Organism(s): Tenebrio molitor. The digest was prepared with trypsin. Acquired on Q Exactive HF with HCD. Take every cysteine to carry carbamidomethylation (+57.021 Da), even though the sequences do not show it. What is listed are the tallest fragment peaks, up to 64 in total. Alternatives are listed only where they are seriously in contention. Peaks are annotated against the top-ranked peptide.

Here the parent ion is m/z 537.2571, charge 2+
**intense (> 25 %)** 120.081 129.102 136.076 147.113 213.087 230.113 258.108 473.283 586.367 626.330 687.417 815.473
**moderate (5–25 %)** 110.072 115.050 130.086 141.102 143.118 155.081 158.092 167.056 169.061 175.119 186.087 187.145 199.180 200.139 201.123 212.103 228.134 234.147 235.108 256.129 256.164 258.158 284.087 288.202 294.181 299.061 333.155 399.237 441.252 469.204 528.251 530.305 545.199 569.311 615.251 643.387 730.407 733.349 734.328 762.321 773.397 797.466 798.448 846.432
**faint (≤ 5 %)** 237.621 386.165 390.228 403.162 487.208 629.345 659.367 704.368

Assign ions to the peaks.
120.081 (immonium F), 129.102 (y(1)-H2O), 626.330 (y(6)), 147.113 (y(1)), 294.181 (y(2)), 130.086 (y(1)-NH3), 615.251 (b(7)-H2O), 569.311 (y(5)), 762.321 (b(8)-H2O), 186.087 (b(2)), 284.087 (b(3)-NH3), 528.251 (p-H2O^2), 773.397 (y(7)), 441.252 (y(3)), 545.199 (b(6)-NH3), 158.092 (a(2)), 169.061 (b(2)-NH3), 333.155 (FGGA internal)

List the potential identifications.
#1 QGDFGGAFFK, 0.99

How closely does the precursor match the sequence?
The calculated m/z equals 537.2562; accordingly, the error equals +1.7 ppm.

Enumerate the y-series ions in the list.
y1, y2, y3, y5, y6 and y7.

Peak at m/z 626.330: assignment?
What appears at m/z 626.330 is y(6), namely the last 6 residues (GGAFFK), charge 1+.

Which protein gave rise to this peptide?
PLC-beta PH domain-containing protein (GEV33_011169, A0A8J6HCN0), residues 132 to 141.